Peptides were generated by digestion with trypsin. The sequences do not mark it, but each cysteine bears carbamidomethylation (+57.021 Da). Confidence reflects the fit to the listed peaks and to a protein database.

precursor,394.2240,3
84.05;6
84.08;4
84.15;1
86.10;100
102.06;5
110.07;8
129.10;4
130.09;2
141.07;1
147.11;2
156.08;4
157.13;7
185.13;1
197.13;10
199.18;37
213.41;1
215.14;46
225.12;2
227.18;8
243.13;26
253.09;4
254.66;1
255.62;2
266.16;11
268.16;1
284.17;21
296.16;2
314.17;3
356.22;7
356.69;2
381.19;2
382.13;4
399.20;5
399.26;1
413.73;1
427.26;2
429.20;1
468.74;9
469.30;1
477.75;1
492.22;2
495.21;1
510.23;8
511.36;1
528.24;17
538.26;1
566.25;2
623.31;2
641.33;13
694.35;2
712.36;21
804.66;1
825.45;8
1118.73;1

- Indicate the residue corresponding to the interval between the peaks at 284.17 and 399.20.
  The residue mass of aspartate (D) is 115.03, which matches the gap of 115.03.

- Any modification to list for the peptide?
  The answer is no.

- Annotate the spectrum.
  84.05 = E-H2O immonium; 84.08 = K-NH3 immonium; 86.10 = L/I immonium; 102.06 = E immonium; 110.07 = H immonium; 129.10 = y1-H2O+; 130.09 = y1-NH3+; 147.11 = y1+; 157.13 = int LA-CO; 185.13 = int LA; 199.18 = a2+; 215.14 = int LE-CO; 225.12 = int LE-H2O; 227.18 = b2+; 243.13 = int LE; 253.09 = int DH; 255.62 = y4-H2O++; 266.16 = y2-H2O+; 284.17 = y2+; 296.16 = int ELA-H2O; 314.17 = int ELA; 356.22 = b3+; 356.69 = y6++; 381.19 = y3-H2O+; 382.13 = int EDH; 399.20 = y3+; 427.26 = int LELA; 429.20 = int ALED; 468.74 = y8-H2O++; 469.30 = b4+; 477.75 = y8++; 510.23 = y4-H2O+; 528.24 = y4+; 623.31 = y5-H2O+; 641.33 = y5+; 694.35 = y6-H2O+; 712.36 = y6+; 825.45 = y7+

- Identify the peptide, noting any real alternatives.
  LLELALEDHK
Chance of being right: 0.99
Runners-up: nothing close

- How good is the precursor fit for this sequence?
  We calculate m/z 394.2239, so the error is +0.2 ppm.

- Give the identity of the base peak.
  The signal at m/z 86.10 corresponds to L/I immonium, namely the immonium ion of leucine or isoleucine.

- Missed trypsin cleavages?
  Count: 0.